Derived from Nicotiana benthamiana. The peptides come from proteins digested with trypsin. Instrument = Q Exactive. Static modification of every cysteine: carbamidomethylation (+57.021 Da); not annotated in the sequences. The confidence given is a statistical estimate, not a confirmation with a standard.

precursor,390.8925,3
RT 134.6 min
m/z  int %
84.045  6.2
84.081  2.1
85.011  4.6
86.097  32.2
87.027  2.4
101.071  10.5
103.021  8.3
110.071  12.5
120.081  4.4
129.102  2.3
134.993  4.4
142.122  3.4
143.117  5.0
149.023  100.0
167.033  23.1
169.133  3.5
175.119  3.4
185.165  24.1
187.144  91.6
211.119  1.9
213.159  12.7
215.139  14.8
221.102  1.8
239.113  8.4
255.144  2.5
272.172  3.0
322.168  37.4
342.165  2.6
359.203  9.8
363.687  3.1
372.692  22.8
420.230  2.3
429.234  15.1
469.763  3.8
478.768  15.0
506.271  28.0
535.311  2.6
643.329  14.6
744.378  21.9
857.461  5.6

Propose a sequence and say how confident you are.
{"TLVLTHFSPR": "99%"}

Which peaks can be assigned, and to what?
175.12 (y1); 272.17 (y2); 359.20 (y3); 506.27 (y4); 643.33 (y5); 322.17 (y5++); 744.38 (y6); 372.69 (y6++); 857.46 (y7); 429.23 (y7++); 478.77 (y8++); 535.31 (y9++); 215.14 (b2); 255.14 (y2-NH3); 363.69 (y6-H2O++); 420.23 (y7-H2O++); 469.76 (y8-H2O++); 187.14 (a2); 185.17 (LV-CO internal); 211.12 (TH-CO internal); 213.16 (LV internal); 221.10 (TH-H2O internal); 239.11 (TH internal); 86.10 (imm(L/I)); 110.07 (imm(H)); 120.08 (imm(F))

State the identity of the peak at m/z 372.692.
The m/z 372.692 peak is y6++, meaning the last 6 residues (THFSPR), charge 2+.

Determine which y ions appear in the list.
y1, y2, y3, y4, y5, y6, y7, y8 and y9.

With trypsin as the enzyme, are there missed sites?
None were missed.